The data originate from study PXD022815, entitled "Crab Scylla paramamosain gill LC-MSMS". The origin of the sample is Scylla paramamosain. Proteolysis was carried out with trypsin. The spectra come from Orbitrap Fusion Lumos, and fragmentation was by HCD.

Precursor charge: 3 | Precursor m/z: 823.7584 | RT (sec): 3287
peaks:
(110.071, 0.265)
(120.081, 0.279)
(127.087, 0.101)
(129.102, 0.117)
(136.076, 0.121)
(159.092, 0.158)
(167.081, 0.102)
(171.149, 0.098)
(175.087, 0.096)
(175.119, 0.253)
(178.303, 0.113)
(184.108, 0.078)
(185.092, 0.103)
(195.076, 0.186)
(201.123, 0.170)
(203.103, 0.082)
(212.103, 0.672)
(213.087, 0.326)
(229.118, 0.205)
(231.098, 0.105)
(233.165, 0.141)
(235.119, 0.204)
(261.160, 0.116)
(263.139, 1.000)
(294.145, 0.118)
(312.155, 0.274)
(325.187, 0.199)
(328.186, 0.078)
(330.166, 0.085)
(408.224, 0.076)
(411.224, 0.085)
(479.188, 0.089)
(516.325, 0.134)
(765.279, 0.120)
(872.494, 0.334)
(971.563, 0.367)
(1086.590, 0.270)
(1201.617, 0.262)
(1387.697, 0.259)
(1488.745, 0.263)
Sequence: ETVVEVPNITWDDVGGLENVKR, probability 90%
Modified residues: none
Formula: C108H173N29O37
Calculated mass: 2468.2547 Da
Mass error: -0.5 ppm
Share of listed intensity explained: 57%
Species: Scylla paramamosain
Measured neutral mass: 2468.253 Da
Fragment assignments: internal PN at 212.103; y9 at 971.563; y8 at 872.494; b2-18 at 213.087; b3-18 at 312.155; y10 at 1086.590; y13 at 1488.745; y11 at 1201.617; y12 at 1387.697; y1 at 175.119; internal VE at 229.118; internal PNI at 325.187; internal TV at 201.123; W immonium at 159.092; y4 at 516.325; b2 at 231.098; b4-18 at 411.224; b3 at 330.166; a2 at 203.103; internal PN-28 at 184.108; internal VVE at 328.186